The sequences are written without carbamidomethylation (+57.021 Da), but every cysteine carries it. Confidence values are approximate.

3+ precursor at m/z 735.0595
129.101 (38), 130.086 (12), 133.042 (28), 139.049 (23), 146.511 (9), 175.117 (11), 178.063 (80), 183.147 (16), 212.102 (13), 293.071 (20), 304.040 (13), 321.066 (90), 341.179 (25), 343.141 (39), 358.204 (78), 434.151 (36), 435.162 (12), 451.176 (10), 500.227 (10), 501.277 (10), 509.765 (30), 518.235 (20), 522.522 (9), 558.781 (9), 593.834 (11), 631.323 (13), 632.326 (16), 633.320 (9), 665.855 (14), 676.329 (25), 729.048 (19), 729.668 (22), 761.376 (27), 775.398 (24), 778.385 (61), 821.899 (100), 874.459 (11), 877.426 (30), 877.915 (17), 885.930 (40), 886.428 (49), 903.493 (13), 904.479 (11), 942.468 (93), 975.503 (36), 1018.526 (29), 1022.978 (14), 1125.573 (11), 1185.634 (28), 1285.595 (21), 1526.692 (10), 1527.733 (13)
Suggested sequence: RYEAGVVKDPITIEADATVR (prob. 90%)
Calculated mass: 2202.1644 Da
Matched intensity: 26%
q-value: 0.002
Measured neutral mass: 2202.157 Da
Fragment matches:
175.117	y1
341.179	int(KDP)
358.204	y3-NH3
509.765	b9 2+
632.326	y6
676.329	b6
729.048	p-H2O 3+
761.376	y7
775.398	b7
874.459	y8
903.493	b8
975.503	y9
1018.526	b9
1185.634	y11

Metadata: The protease here was trypsin. Recorded with HCD fragmentation (instrument: Orbitrap Exploris 480).